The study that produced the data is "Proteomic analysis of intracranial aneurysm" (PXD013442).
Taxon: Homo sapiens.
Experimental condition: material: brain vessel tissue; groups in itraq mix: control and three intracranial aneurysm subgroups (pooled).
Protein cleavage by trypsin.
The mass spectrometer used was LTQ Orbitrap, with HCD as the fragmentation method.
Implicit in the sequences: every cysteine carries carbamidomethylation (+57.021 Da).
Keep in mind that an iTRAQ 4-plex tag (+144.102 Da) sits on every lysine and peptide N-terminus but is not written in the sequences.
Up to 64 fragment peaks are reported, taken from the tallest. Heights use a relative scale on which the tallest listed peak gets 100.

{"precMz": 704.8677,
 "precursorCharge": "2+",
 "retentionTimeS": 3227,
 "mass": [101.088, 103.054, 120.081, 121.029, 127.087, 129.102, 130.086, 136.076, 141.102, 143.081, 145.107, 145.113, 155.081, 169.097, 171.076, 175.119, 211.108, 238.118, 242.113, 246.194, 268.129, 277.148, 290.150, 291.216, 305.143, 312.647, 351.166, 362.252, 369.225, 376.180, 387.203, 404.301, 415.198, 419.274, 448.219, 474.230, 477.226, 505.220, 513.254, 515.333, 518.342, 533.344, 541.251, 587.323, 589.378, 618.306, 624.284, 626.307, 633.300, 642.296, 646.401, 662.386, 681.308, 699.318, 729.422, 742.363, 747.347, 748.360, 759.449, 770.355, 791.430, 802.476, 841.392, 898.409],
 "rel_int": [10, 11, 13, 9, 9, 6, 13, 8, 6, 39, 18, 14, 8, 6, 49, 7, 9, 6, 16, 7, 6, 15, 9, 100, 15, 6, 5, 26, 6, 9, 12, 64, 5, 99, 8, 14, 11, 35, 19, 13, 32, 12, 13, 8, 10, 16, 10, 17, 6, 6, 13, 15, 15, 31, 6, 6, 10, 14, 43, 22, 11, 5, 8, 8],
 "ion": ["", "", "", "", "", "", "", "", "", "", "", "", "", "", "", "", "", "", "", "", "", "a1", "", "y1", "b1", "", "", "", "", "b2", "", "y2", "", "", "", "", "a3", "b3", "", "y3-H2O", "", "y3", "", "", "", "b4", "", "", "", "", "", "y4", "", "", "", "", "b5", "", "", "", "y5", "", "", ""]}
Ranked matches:
1. CAELEEELK: 99%
Intensity explained: 30% | Cleavages seen: 8 of 8 | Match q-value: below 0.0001 | Taxon: Homo sapiens | Observed mass: 1407.721 Da | Order not fixed by the main ion series: none